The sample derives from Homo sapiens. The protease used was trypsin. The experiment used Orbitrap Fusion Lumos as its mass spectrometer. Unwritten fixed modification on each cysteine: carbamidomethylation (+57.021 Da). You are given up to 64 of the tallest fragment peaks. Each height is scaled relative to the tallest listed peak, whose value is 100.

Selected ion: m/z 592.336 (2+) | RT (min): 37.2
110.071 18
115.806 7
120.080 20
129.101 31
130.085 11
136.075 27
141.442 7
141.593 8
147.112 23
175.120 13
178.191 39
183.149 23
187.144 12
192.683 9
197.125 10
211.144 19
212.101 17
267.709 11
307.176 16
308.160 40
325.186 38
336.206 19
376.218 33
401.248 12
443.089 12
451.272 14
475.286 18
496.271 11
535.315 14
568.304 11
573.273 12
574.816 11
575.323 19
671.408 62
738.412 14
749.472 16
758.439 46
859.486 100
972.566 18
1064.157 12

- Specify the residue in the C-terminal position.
  Lysine, K.

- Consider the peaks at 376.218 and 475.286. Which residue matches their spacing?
  Peak-to-peak difference 99.068; matches valine (V), residue mass 99.068.

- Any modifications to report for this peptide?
  The answer is no.

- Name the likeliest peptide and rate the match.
  NPITSPVVTQK
Conf.: 99%

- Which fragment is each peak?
  y_1 +K: 147.112
y_3 +TQ: 376.218
y_4 +V: 475.286
y_6 +PV: 671.408
y_6++: 336.206
y_7 +S: 758.439
y_8 +T: 859.486
y_9 +I: 972.566
y_10++ +P: 535.315
b_2 +NP: 212.101
b_3 +I: 325.186
y_1-H2O: 129.101
y_1-NH3: 130.085
b_3-H2O: 307.176
b_3-NH3: 308.160
internal-PI-CO: 183.149
internal-PI: 211.144

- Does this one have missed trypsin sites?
  Zero missed sites.

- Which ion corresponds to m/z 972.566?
  m/z 972.566 is identified as y_9, representing the last 9 residues (ITSPVVTQK), charge 1+.